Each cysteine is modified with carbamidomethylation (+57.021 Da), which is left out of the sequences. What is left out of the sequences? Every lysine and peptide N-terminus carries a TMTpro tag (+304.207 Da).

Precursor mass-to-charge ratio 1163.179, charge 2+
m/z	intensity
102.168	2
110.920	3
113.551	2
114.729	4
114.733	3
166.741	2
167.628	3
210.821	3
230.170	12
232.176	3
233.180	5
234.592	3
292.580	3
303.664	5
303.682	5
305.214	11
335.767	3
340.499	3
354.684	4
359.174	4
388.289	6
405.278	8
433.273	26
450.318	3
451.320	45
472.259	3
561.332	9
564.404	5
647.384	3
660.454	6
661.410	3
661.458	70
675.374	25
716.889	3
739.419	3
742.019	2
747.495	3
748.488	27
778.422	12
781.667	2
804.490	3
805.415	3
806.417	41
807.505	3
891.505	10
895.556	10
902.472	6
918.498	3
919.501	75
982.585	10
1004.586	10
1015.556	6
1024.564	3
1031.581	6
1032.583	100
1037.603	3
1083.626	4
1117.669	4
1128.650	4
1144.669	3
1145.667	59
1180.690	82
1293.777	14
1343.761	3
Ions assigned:
| m/z | ion |
|---|---|
| 451.320 | y1 |
| 564.404 | y2 |
| 661.458 | y3 |
| 748.488 | y4 |
| 895.556 | y5 |
| 982.585 | y6 |
| 1180.690 | y8 |
| 1293.777 | y9 |
| 433.273 | b1 |
| 561.332 | b2 |
| 675.374 | b3 |
| 806.417 | b4 |
| 919.501 | b5 |
| 1032.583 | b6 |
| 1145.667 | b7 |
| 1343.761 | b9 |
| 902.472 | b5-NH3 |
| 1015.556 | b6-NH3 |
| 1128.650 | b7-NH3 |
| 405.278 | a1 |
| 778.422 | a4 |
| 891.505 | a5 |
| 1004.586 | a6 |
| 1117.669 | a7 |
| 359.174 | int. NML |
| 472.259 | int. NMLL |
| 305.214 | whole tag |
Call: QQNMLLIPTSFSPLK - almost certain
Modified residues: only the fixed ones
Chemical formula: C94[13C]14H179N21[15N]4O28S
Explained intensity: 84%
Backbone bonds with an ion: 13 of 14
Protein: Protein NipSnap homolog 3A (NIPSNAP3A, Q9UFN0)
Position in protein: 233-247
Measured neutral mass: 2324.343 Da
Specificity: one end was not made by the enzyme
Residues whose order the peaks leave open: P8-T9

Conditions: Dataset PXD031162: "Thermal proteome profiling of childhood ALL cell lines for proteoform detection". In terms of species, the sample is from Homo sapiens. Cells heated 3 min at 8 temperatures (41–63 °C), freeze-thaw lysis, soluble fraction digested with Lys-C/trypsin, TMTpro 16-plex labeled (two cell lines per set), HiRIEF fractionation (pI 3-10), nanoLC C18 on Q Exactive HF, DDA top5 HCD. Recorded for this sample: material: cells; health: childhood B cell precursor acute lymphoblastic leukemia; extract: soluble protein after heat treatment; fraction: 56. Protease used: trypsin. Recorded with HCD fragmentation (instrument: Q Exactive HF).